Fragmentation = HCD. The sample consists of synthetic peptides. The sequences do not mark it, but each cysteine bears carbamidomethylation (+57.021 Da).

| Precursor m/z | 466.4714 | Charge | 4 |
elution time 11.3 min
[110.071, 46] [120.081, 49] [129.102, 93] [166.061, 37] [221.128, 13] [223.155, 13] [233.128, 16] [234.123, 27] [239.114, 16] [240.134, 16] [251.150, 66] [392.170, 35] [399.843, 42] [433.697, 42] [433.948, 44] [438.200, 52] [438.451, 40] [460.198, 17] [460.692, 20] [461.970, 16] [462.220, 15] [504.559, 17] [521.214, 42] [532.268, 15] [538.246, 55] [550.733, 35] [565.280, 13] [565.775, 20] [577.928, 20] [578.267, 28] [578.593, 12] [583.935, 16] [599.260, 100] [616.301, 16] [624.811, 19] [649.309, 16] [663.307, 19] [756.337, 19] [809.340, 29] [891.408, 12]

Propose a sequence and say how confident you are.
IHTGEKPYQCKECGR - 0.99

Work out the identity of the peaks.
392.170 = y3 | 521.214 = y4 | 649.309 = y5 | 809.340 = y6 | 550.733 = y8^2+ | 599.260 = y9^2+ | 399.843 = y9^3+ | 663.307 = y10^2+ | 756.337 = y12^2+ | 504.559 = y12^3+ | 538.246 = y13^3+ | 583.935 = y14^3+ | 438.200 = y14^4+ | 251.150 = b2 | 460.198 = y7-18^2+ | 460.692 = y7-17^2+ | 223.155 = a2 | 461.970 = prec-18^4+ | 462.220 = prec-17^4+ | 239.114 = int(HT) | 110.071 = imm(H) | 438.451 = y14^4+ iso1